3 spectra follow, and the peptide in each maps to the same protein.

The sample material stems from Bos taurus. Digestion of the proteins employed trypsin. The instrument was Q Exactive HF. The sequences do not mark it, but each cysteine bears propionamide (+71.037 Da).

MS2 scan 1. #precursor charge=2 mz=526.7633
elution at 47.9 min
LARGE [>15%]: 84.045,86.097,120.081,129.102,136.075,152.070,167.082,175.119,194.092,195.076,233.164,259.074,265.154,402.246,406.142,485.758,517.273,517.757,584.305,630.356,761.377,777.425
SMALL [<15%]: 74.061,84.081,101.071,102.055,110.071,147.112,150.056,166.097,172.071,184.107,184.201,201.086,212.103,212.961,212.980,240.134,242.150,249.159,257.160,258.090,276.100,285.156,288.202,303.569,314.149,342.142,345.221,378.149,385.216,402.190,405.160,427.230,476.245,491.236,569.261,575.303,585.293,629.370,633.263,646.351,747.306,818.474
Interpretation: QM[Oxidation]FIDNIR
ID confidence: 99%
Peak annotations:
777.425,y6
517.757,precursor-H2O^2
517.273,y4
86.097,L/I immonium
259.074,b2-NH3
630.356,y5
120.081,F immonium
402.246,y3
175.119,y1
406.142,b3-NH3
84.045,Q-NH3 immonium
101.071,a1
258.090,b2-H2O
276.100,b2
288.202,y2
212.103,b2-CH4SO
633.263,b5-H2O
405.160,b3-H2O
385.216,y3-NH3
747.306,b6-H2O

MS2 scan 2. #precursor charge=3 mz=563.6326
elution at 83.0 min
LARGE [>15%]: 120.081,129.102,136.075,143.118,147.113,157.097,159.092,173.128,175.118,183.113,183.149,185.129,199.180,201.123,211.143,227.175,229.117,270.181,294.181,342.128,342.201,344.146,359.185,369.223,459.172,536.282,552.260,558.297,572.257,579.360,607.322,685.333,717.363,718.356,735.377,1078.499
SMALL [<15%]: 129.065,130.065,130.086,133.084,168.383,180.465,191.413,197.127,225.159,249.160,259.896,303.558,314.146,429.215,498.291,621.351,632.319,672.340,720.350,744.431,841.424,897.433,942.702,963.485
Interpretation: GVLLDIDDLQANQFK
ID confidence: 99%
Peak annotations:
129.102,a2
607.322,y5
120.081,F immonium
718.356,y6-NH3
735.377,y6
270.181,b3
536.282,y4
157.097,b2
342.201,int(LLD)
147.113,y1
294.181,y2
344.146,int(DID)
459.172,int(DIDD)
498.291,b5
963.485,y8
130.086,y1-NH3
841.424,b8
314.146,int(QAN)

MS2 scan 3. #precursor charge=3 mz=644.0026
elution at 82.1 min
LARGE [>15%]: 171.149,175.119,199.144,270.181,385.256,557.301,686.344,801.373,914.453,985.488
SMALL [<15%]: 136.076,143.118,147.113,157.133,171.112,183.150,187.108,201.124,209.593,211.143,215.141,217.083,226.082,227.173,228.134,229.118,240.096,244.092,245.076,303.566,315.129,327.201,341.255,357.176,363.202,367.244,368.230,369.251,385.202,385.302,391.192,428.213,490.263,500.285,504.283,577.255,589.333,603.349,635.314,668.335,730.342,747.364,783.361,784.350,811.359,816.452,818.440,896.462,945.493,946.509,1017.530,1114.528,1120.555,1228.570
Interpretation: VVAVGYINEAIDEGDPLR
ID confidence: 99%
Peak annotations:
385.256,y3
801.373,y7
171.149,a2
914.453,y8
557.301,y5
199.144,b2
686.344,y6
270.181,b3
175.119,y1
985.488,y9
244.092,int(NE)
201.124,int(ID-CO)
589.333,b6
228.134,int(IN)
136.076,Y immonium
945.493,b9
368.230,y3-NH3
1228.570,y11
229.118,int(ID)
245.076,int(DE)
211.143,int(PL)
226.082,int(NE-H2O)
143.118,int(VA-CO)
171.112,int(VA)
315.129,int(NEA)
357.176,int(INE)
1114.528,y10
816.452,b8
428.213,int(INEA)
183.150,int(PL-CO)
369.251,b4
668.335,y6-H2O
217.083,int(DE-CO)
341.255,a4
327.201,int(VAVG)
500.285,y4
784.350,y7-NH3
367.244,y3-H2O
783.361,y7-H2O

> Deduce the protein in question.
IQ motif containing GTPase activating protein 2 (IQGAP2, A0AAA9TLU6).